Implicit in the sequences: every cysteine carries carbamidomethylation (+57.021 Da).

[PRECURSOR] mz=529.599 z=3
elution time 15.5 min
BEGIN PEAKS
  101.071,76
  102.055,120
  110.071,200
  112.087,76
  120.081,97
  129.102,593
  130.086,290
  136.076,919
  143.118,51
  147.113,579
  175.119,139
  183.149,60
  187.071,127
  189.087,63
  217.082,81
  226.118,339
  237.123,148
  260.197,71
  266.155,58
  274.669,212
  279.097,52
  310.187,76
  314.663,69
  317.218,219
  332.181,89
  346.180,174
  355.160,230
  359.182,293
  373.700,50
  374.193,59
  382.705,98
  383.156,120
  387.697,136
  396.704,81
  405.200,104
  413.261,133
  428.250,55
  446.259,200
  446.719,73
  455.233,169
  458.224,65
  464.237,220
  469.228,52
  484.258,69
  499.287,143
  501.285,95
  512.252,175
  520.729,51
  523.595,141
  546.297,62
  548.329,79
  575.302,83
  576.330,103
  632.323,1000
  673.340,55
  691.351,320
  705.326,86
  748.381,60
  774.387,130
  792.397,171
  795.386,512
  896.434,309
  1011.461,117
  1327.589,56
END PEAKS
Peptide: RKQYDTYGEEGLK (confidence 0.99)
Mods: none; Chemical formula: C69H107N19O24; Monoisotopic mass: 1585.7736 Da; Intensity explained: 66%; Bond coverage: 10 of 12; Protein: DnaJ homolog subfamily B member 11 (DNAJB11, Q9UBS4); Species: Homo sapiens; Order not shown by the fragments: R1-Q3
Peak labels: 101.07 [imm(Q)] | 102.06 [imm(E)] | 112.09 [imm(R-NH3)] | 129.10 [y1-H2O] | 130.09 [y1-NH3] | 136.08 [imm(Y)] | 147.11 [y1] | 187.07 [int(GE)] | 189.09 [int(DT-CO)] | 217.08 [int(DT)] | 260.20 [y2] | 279.10 [int(YD)] | 317.22 [y3] | 346.18 [b5(2+)] | 387.70 [b6-H2O(2+)] | 396.70 [b6(2+)] | 413.26 [b3] | 428.25 [y4-H2O] | 446.26 [y4] | 469.23 [b7-H2O(2+)] | 523.60 [precursor-H2O(3+)] | 548.33 [a4] | 575.30 [y5] | 576.33 [b4] | 632.32 [y6] | 673.34 [b5-H2O] | 691.35 [b5] | 774.39 [b6-H2O] | 792.40 [b6] | 795.39 [y7] | 896.43 [y8] | 1011.46 [y9] | 1327.59 [b11]

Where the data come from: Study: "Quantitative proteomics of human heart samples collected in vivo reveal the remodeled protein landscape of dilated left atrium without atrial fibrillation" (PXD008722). The sample analysed here came from Homo sapiens. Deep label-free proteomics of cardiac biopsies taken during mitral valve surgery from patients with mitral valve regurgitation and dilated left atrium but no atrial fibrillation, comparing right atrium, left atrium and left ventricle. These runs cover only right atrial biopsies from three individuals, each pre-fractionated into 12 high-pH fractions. The sample: material: right atrium biopsy; clinical group: mitral valve regurgitation; fraction: 2. Enzyme: trypsin. The mass spectrometer used was Q Exactive, with HCD as the fragmentation method.